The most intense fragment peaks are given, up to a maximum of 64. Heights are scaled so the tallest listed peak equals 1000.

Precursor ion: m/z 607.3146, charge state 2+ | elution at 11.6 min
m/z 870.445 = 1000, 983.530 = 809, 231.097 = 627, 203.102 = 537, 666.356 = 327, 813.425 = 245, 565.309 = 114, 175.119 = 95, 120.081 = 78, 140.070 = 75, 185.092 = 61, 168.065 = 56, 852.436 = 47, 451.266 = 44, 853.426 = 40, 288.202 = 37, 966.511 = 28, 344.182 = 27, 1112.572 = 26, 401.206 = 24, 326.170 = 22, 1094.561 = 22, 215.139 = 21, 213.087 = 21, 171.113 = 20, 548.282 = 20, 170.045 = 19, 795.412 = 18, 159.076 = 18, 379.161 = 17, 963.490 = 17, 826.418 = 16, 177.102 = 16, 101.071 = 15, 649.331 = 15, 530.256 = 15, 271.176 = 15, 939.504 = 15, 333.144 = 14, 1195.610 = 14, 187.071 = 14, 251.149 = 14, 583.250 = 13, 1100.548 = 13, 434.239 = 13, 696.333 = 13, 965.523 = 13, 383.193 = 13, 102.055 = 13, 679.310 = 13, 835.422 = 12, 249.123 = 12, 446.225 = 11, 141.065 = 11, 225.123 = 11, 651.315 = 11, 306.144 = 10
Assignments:
| m/z | ion |
|---|---|
| 175.119 | y1+ +R |
| 288.202 | y2+ +I |
| 451.266 | y3+ +Y |
| 565.309 | y4+ +N |
| 666.356 | y5+ +T |
| 813.425 | y6+ +F |
| 870.445 | y7+ +G |
| 983.530 | y8+ +L |
| 1112.572 | y9+ +E |
| 231.097 | b2+ +TE |
| 344.182 | b3+ +L |
| 401.206 | b4+ +G |
| 271.176 | y2-NH3+ |
| 434.239 | y3-NH3+ |
| 795.412 | y6-H2O+ |
| 852.436 | y7-H2O+ |
| 853.426 | y7-NH3+ |
| 965.523 | y8-H2O+ |
| 966.511 | y8-NH3+ |
| 1094.561 | y9-H2O+ |
| 213.087 | b2-H2O+ |
| 326.170 | b3-H2O+ |
| 383.193 | b4-H2O+ |
| 530.256 | b5-H2O+ |
| 203.102 | a2+ |
| 171.113 | int(LG) |
| 249.123 | int(FT) |
| 306.144 | int(GFT) |
| 379.161 | int(TNY) |
| 102.055 | imm. E |
| 120.081 | imm. F |
Proposed peptides: {"TELGFTNYIR": "99%"}
Monoisotopic mass: 1212.6139 Da; Backbone bonds with an ion: 9 of 9; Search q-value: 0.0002; Order not shown by the fragments: none

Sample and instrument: Cleavage enzyme: trypsin. The mass spectrometer was Orbitrap Fusion Lumos.